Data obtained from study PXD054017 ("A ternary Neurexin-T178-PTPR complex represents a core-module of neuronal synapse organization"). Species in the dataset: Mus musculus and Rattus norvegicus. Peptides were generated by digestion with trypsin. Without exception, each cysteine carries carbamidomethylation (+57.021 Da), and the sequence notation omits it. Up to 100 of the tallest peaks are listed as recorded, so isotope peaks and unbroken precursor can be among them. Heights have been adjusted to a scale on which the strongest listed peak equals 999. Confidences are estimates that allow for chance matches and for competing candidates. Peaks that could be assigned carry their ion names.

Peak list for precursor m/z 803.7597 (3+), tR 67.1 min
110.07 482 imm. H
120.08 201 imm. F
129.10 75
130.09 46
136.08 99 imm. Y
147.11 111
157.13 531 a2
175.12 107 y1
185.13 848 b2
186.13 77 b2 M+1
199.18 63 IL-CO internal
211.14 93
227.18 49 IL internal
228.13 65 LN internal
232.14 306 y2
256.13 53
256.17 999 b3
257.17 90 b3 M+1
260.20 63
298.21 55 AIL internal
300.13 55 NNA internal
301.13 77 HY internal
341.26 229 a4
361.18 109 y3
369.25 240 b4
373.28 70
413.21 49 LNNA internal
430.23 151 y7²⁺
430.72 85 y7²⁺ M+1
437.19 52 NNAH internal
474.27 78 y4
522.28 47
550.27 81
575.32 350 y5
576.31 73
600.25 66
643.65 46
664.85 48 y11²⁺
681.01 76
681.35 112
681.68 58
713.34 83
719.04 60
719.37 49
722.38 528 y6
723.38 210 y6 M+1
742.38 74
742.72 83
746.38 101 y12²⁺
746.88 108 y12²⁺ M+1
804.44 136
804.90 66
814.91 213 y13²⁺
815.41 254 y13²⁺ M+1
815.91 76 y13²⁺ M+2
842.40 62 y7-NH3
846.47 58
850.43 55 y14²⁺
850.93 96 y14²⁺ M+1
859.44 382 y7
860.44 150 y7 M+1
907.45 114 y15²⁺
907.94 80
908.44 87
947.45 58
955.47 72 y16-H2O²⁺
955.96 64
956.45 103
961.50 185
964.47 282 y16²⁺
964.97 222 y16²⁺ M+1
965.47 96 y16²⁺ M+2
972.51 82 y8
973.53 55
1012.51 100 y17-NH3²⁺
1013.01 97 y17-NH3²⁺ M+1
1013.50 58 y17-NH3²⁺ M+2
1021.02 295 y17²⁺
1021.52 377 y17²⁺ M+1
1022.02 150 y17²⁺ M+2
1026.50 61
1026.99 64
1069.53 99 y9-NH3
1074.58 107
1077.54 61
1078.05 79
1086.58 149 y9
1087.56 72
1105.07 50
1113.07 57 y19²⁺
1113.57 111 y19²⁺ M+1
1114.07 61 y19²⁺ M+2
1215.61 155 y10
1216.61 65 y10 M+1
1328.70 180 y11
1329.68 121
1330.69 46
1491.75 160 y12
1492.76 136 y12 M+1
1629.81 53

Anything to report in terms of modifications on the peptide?
No, none to report.

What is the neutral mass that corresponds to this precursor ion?
2408.257 Da = 3 × (m/z − 1.00728).

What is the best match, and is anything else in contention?
LAAILNNAHYLENLHFTIEGR, 0.99

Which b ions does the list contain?
b2, b3 and b4.

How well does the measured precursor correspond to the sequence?
Compared with the calculated m/z (803.7606), the error amounts to -1.2 ppm.